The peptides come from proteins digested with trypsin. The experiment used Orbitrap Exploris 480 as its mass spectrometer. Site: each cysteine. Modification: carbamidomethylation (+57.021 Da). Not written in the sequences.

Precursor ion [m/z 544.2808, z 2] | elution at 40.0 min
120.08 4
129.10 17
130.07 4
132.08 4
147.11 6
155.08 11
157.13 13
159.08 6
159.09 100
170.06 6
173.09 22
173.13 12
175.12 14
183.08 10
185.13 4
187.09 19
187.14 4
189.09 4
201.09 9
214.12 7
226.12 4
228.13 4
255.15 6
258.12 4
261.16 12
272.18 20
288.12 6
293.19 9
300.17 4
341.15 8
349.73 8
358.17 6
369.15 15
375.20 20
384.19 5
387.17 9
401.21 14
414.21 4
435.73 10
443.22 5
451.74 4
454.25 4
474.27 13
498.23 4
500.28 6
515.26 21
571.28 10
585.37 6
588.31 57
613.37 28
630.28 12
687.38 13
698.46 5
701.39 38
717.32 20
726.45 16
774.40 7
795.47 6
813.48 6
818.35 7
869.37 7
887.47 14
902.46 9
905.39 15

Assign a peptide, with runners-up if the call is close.
EAWINVNNK
Assignment confidence: 0.99

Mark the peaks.
129.10: y(1)-H2O, 147.11: y(1), 159.09: immonium W, 173.09: a(2), 183.08: b(2)-H2O, 201.09: b(2), 214.12: NV internal, 228.13: IN internal, 258.12: AW internal, 261.16: y(2), 272.18: WI-CO internal, 300.17: WI internal, 358.17: y(3)-NH3, 369.15: b(3)-H2O, 375.20: y(3), 387.17: b(3), 414.21: WIN internal, 435.73: y(7)-NH3++, 474.27: y(4), 571.28: y(5)-NH3, 588.31: y(5), 701.39: y(6), 887.47: y(7)
Apparently also in the isolation window: TLRELISTSDNPER/3 at m/z 544.28, with 175.12: y(1), 401.21: y(3), 500.28: b(4), 515.26: y(4), 613.37: b(5), 717.32: y(6), 726.45: b(6), 813.48: b(7), 905.39: y(8)